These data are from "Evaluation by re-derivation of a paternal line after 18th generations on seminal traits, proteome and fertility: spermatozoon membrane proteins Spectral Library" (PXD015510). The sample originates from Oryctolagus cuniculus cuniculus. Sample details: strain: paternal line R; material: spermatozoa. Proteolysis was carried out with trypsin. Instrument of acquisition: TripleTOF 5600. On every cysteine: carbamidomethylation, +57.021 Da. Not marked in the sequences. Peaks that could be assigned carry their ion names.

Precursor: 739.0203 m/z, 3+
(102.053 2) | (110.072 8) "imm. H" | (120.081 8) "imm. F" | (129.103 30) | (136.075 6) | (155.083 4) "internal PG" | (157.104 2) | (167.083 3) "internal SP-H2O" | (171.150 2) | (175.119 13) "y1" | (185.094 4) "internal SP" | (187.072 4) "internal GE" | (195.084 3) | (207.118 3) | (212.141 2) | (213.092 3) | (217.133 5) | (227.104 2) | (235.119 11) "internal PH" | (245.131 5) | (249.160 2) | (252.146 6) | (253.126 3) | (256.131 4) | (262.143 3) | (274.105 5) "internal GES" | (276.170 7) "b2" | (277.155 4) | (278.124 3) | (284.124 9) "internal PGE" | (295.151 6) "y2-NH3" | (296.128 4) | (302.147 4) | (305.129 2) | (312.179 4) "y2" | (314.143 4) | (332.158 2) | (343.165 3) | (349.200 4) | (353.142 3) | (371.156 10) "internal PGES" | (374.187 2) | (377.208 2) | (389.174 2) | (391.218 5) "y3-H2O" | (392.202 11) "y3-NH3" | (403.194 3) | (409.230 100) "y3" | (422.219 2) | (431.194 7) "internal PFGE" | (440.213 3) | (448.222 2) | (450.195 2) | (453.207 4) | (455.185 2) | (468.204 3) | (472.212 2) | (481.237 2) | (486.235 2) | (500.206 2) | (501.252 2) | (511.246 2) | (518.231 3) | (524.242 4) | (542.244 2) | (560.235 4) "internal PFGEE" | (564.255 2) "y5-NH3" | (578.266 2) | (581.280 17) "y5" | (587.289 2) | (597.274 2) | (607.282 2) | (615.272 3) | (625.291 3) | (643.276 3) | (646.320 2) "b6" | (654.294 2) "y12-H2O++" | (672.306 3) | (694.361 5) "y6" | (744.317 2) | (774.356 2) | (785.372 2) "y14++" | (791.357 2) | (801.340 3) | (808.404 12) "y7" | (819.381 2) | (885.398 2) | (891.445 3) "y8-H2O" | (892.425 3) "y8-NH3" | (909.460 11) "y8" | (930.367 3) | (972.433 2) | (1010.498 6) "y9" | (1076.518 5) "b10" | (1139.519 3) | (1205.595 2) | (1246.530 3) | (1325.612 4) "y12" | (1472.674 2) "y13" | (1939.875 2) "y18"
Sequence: FKPGESPFGEETTNIGDPHR [0.99]
Formula: C97H143N27O33
Calculated monoisotopic mass: 2214.0342 Da
Precursor mass error: +2.2 ppm
Explained intensity: 59%
Bonds covered: 13 of 19
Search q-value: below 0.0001
From protein: A-kinase anchoring protein 3 (AKAP3, G1SGI7)
Observed mass: 2214.039 Da
Residues the ladder does not order: F1-K2, P3-S6, G9-E10, G16-D17